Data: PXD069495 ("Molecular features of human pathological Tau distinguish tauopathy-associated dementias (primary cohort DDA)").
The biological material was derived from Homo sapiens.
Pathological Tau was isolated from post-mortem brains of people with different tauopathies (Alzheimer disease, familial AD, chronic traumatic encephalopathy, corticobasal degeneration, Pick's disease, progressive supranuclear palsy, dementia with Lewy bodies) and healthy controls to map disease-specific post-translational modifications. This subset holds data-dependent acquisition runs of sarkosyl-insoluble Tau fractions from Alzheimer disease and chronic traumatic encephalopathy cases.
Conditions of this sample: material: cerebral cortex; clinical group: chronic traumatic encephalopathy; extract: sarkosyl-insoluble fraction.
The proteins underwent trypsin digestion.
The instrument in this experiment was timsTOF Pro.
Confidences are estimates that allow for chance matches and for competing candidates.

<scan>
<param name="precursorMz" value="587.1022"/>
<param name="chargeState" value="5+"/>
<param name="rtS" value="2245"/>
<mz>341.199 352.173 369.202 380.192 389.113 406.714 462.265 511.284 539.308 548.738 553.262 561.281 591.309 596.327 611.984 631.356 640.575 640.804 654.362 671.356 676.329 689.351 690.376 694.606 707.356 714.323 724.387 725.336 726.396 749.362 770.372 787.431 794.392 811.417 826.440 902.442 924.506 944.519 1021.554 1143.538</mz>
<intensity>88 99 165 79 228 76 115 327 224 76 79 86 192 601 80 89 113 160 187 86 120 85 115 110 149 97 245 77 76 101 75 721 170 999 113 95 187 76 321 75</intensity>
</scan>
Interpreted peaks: y3 +HGR (369.202) | y5 +GI (539.308) | y6 +G (596.327) | y7 +Q (724.387) | y8 +S (811.417) | y9 +I (924.506) | y10 +P (1021.554) | y10++ (511.284) | y13++ +TGK (654.362) | y16++ +AC[Propionamide]V (826.440) | b11 (1143.538) | b12++ +H (640.804) | b13++ +A (676.329) | y3-NH3 (352.173) | y7-NH3 (707.356) | y8-NH3 (794.392)
Sequence: ASTIGHYDINAHAC[Propionamide]VTGKPISQGGIHGR
Certainty: 90%
Modified residues: propionamide on C14; Theoretical neutral mass: 2930.4570 Da; Precursor error: +6.0 ppm; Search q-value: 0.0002; Neutral mass: 2930.475 Da; Cleavage: one end was not made by the enzyme; Order not shown by the fragments: A1-A11, C14-V15, T16-K18, G24-I25, H26-R28